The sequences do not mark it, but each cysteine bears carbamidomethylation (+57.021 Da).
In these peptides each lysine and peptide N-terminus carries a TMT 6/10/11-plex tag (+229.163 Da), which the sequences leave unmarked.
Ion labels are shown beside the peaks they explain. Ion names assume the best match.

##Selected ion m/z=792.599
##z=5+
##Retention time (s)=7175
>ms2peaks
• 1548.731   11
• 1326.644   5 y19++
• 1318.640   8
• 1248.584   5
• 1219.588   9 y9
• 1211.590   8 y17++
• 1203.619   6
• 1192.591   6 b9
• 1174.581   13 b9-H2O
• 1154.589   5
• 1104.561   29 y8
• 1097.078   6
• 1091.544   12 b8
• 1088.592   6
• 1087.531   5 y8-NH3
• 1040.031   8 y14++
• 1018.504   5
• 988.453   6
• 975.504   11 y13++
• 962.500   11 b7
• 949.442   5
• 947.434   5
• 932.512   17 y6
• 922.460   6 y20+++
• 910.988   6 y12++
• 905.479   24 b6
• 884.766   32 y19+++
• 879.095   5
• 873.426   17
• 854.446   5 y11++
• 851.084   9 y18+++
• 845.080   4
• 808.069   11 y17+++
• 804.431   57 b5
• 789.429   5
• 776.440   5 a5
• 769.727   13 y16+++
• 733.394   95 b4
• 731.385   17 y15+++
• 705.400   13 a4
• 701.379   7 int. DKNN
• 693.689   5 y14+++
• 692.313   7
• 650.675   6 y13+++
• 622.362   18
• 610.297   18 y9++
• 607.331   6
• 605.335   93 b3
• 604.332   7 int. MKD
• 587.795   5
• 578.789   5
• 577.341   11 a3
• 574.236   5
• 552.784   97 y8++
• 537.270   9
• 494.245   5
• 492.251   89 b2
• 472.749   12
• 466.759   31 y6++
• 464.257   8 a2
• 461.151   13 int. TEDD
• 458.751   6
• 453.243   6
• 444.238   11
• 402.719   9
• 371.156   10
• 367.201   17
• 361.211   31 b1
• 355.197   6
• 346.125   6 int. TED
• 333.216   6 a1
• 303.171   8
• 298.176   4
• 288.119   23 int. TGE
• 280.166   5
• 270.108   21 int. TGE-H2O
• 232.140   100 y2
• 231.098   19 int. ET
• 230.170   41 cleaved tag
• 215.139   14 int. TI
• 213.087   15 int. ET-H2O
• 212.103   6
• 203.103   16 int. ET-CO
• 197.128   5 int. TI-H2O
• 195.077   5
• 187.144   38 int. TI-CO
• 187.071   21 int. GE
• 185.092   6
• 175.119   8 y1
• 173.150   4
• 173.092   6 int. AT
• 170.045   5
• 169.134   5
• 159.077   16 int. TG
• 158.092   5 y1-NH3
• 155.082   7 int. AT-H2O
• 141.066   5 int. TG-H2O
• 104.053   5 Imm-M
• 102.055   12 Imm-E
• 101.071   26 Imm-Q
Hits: {"MMLQATGETITEDDIEELMKDGDKNNDGR picked at isotope +2": 0.99}
Mods: only the fixed ones
Intensity explained: 82%
Backbone bonds with an ion: 23 of 28
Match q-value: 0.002
Neutral mass: 3957.959 Da (M+2 peak)

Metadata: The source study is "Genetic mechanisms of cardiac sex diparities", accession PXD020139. Sample from Mus musculus. Experimental condition: material: heart; mixed conditions: sexes and strains or genotypes in one TMT set; fraction: 3. For digestion, trypsin was used. Precursors were fragmented using HCD; instrument: Q Exactive HF.